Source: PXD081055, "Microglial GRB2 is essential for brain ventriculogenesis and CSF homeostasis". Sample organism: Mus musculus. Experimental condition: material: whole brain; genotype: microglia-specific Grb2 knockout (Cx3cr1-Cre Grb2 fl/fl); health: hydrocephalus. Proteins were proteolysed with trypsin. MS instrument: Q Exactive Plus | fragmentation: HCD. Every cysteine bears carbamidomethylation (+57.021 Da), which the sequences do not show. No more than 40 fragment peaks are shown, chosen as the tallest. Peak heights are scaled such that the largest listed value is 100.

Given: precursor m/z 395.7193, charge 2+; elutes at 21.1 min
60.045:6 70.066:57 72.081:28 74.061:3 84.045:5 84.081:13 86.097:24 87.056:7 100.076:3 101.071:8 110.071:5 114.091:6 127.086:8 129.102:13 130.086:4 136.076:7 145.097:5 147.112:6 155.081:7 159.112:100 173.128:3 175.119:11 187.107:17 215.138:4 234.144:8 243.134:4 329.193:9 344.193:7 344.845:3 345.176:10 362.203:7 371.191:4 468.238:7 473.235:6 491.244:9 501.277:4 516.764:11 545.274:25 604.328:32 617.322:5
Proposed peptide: SVLEQSK [0.99]
Modified residues: none
Calculated mass: 789.4232 Da
Share of listed intensity explained: 63%
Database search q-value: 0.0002
From protein: Heat shock 70 kDa protein 4 (Hspa4, Q61316)
Position in protein: 323-329
Peaks accounted for: 147.112 y1 +K, 234.144 y2 +S, 362.203 y3 +Q, 491.244 y4 +E, 604.328 y5 +L, 187.107 b2 +SV, 129.102 y1-H2O, 130.086 y1-NH3, 344.193 y3-H2O, 345.176 y3-NH3, 473.235 y4-H2O, 60.045 a1, 159.112 a2, 215.138 int(LE-CO), 243.134 int(LE), 371.191 int(LEQ), 72.081 immonium V, 84.045 immonium E-H2O, 84.081 immonium K-NH3, 86.097 immonium L/I, 101.071 immonium Q